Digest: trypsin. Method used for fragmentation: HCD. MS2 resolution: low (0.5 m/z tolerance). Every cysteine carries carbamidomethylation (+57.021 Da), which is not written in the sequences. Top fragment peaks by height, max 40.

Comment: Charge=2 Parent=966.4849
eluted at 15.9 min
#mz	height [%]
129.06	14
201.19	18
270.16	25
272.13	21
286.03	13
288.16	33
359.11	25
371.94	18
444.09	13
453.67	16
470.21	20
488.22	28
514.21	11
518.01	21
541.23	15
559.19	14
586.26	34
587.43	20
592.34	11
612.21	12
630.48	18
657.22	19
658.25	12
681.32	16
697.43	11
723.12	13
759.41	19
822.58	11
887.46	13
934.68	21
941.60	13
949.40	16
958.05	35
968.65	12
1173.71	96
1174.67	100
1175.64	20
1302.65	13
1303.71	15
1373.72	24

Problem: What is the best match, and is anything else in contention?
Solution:
1. ASEAEAAEPAALTKDDKSK (99%)

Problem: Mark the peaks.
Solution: y1-H2O 129.06 | b3-H2O 270.16 | b3 288.16 | b4 359.11 | b5-H2O 470.21 | b5 488.22 | b6-H2O 541.23 | b6 559.19 | y5 592.34 | b7-H2O 612.21 | b7 630.48 | y14^2+ 723.12 | b8 759.41 | y17^2+ 887.46 | y8 934.68 | y11 1173.71 | y12 1302.65 | y13 1373.72

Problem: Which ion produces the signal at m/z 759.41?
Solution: The signal at m/z 759.41 corresponds to b8, namely the first 8 residues (ASEAEAAE), charge 1+.

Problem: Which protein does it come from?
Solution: Brain abundant membrane attached signal protein 1 (BASP1, A0A8D0PSH7), residues 126 to 144.